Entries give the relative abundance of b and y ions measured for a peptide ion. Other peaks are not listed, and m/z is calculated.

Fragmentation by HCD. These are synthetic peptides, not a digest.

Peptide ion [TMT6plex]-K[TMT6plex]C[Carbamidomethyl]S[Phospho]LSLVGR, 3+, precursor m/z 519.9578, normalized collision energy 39
<peaks>
	175.119(100) y1
	232.140(26) y2
	294.218(40) b1++
	331.209(23) y3
	374.233(25) b2++
	444.293(18) y4
	531.325(40) y5
	587.428(8) b1
	644.409(55) y6
</peaks>

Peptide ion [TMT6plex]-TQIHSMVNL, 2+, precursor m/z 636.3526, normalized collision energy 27
<peaks>
	246.145(19) y2
	345.213(7) y3
	355.213(22) b4++
	398.729(78) b5++
	459.276(7) b2
	464.250(74) b6++
	513.784(100) b7++
	570.805(81) b8++
	572.361(11) b3
	709.419(22) b4
	796.451(7) b5
	927.492(7) b6
	1026.560(4) b7
</peaks>

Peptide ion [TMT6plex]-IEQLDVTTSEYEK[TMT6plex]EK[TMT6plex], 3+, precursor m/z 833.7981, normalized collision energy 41
<peaks>
	343.254(68) b1
	376.276(55) y1
	431.792(20) y3++
	472.297(75) b2
	496.313(5) y4++
	505.318(27) y2
	577.845(18) y5++
	600.355(67) b3
	642.366(3) y6++
	685.882(6) y7++
	713.440(20) b4
	736.406(7) y8++
	786.930(6) y9++
	828.466(100) b5
	836.464(9) y10++
	862.576(13) y3
	893.977(4) y11++
	927.535(18) b6
	950.519(3) y12++
	991.619(8) y4
	998.038(2) b13++
	1028.583(7) b7
	1062.559(2) b14++
	1079.070(3) y14++
	1129.630(4) b8
	1154.682(10) y5
	1216.662(3) b9
	1283.725(4) y6
	1345.705(2) b10
	1370.757(5) y7
	1471.804(2) y8
	1572.852(3) y9
</peaks>

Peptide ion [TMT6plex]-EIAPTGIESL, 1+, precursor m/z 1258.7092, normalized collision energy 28
<peaks>
	359.213(17) b1
	472.297(35) b2
	543.334(100) b3
	640.387(4) b4
	716.383(40) y7
	741.434(15) b5
	787.420(16) y8
	798.456(16) b6
	900.504(4) y9
	911.540(34) b7
	1040.583(28) b8
	1127.615(15) b9
</peaks>

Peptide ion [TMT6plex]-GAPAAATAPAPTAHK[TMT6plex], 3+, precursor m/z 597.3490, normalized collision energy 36
<peaks>
	257.171(19) y2++
	292.690(16) y3++
	343.213(11) y4++
	358.229(23) b2
	376.276(33) y1
	391.740(100) y5++
	427.258(10) y6++
	475.785(31) y7++
	511.303(8) y8++
	513.335(50) y2
	526.319(45) b4
	584.372(24) y3
	668.393(47) b6
	685.419(13) y4
	752.428(5) y14++
	769.441(38) b7
	782.472(79) y5
	840.478(53) b8
	853.509(20) y6
	937.530(2) b9
	950.562(56) y7
	1008.568(12) b10
	1021.599(6) y8
</peaks>

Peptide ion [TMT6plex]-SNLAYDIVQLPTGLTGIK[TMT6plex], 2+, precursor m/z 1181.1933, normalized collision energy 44
<peaks>
	317.202(19) b1
	376.276(37) y1
	431.245(49) b2
	489.360(7) y2
	544.329(40) b3
	546.381(18) y3
	615.366(41) b4
	647.429(14) y4
	760.513(2) y5
	778.430(12) b5
	817.534(6) y6
	893.457(100) b6
	918.582(2) y7
	1006.541(19) b7
	1015.635(15) y8
	1105.609(12) b8
	1128.719(2) y9
	1233.668(6) b9
</peaks>

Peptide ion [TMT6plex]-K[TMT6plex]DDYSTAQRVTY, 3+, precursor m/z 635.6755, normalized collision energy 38
<peaks>
	182.081(7) y1
	283.129(9) y2
	294.218(4) b1++
	351.731(37) b2++
	409.245(100) b3++
	490.776(8) b4++
	534.292(10) b5++
	538.298(2) y4
	584.816(16) b6++
	620.335(17) b7++
	666.357(2) y5
	684.364(13) b8++
	737.394(5) y6
	762.415(3) b9++
	817.482(2) b3
	838.442(8) y7
	925.474(10) y8
	1088.537(20) y9
	1203.564(7) y10
	1318.591(1) y11
</peaks>